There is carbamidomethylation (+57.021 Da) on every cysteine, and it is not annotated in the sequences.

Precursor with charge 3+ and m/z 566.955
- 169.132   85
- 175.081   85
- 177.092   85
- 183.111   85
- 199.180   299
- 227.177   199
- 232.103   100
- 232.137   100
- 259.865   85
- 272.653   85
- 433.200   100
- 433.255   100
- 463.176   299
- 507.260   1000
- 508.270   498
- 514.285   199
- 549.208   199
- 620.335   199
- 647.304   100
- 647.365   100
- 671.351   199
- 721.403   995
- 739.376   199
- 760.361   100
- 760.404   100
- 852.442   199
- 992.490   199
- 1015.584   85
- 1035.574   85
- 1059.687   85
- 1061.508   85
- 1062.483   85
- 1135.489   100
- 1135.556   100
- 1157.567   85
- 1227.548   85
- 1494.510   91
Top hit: ILDAEFASMTIFQGR (probable, 90%)
PTMs: none
Theoretical neutral mass: 1697.8447 Da
Matched intensity: 49%
Bond coverage: 6 of 14
Measured neutral mass: 1697.843 Da
What each peak is:
- a2+, 199.18
- b2+, 227.18
- y2+, 232.14
- y4+, 507.26
- b6-H2O+, 671.35
- y6+, 721.40
- y7+, 852.44
- y9-H2O+, 992.49
- b10-H2O+, 1061.51
- y10+, 1157.57

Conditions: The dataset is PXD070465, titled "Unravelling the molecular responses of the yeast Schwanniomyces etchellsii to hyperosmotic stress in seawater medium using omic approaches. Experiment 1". Recorded for this sample: organism: Schwanniomyces etchellsii; strain: CECT 11406; material: yeast cells. Peptides were generated by digestion with trypsin. Run on TripleTOF 6600+.